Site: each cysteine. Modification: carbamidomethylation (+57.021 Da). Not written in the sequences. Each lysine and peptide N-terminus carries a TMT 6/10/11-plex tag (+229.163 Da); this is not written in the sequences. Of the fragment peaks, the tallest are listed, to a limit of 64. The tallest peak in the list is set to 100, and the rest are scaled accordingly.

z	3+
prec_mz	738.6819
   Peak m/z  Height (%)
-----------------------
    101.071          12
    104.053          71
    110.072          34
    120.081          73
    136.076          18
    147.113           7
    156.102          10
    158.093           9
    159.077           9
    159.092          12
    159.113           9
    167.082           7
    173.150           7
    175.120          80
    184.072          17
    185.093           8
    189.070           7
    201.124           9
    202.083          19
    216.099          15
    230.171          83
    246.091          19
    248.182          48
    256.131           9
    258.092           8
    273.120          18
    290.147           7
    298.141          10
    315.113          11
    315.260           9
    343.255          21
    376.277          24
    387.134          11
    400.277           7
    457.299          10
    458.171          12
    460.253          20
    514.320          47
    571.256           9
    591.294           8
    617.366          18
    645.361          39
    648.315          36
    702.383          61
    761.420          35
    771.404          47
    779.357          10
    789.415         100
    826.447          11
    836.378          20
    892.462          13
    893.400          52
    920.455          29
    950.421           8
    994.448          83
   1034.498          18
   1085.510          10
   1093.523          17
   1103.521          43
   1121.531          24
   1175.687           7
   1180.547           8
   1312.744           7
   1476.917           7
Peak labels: y1 +R at 175.12 | y2 +D at 290.15 | y4 +GL at 460.25 | y5 +M at 591.29 | y6 +G at 648.32 | y7 +M at 779.36 | y8 +G at 836.38 | y9 +G at 893.40 | y10 +T at 994.45 | y11 +V at 1093.52 | y12 +S at 1180.55 | b1 +L at 343.26 | b2 +G at 400.28 | b3 +G at 457.30 | b4 +G at 514.32 | b5 +M at 645.36 | b6 +G at 702.38 | b7 +S at 789.42 | b8 +M at 920.46 | b9 +N at 1034.50 | b10 +S at 1121.53 | y1-NH3 at 158.09 | y2-NH3 at 273.12 | b7-H2O at 771.40 | b10-H2O at 1103.52 | a1 at 315.26 | a5 at 617.37 | a7 at 761.42 | a8 at 892.46 | internal-TG at 159.08 | internal-NS-H2O at 184.07 | internal-GM at 189.07 | internal-VT at 201.12 | internal-NS at 202.08 | internal-TGG at 216.10 | internal-MN at 246.09 | Imm-M at 104.05 | tag ion at 230.17
First choice: LGGGMGSMNSVTGGMGMGLDR
Certainty: 0.99
Modifications: only the fixed ones | Molecular formula: C85[13C]4H153N26[15N]O30S4 | Theoretical neutral mass: 2213.0264 Da | Explained intensity: 75% | Backbone bonds with an ion: 19 of 20 | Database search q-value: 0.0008 | Measured neutral mass: 2213.024 Da

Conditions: The sample analysed here came from Homo sapiens. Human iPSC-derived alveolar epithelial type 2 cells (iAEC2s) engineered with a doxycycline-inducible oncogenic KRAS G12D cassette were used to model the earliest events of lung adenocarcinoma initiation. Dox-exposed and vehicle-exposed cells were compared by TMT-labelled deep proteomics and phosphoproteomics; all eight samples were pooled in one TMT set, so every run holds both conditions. Sample conditions: strain: iPSC line with NKX2-1 GFP and SFTPC tdTomato reporters; material: iPSC-derived alveolar epithelial type 2 cells; genotype: doxycycline-inducible KRAS G12D in AAVS1; extract: whole proteome; tmt mix: doxycycline vs vehicle. The protease here was trypsin. Acquisition was done on Q Exactive HF-X. These are deconvoluted peaks, so an ion of higher charge, the precursor included, can appear at its 1+ m/z.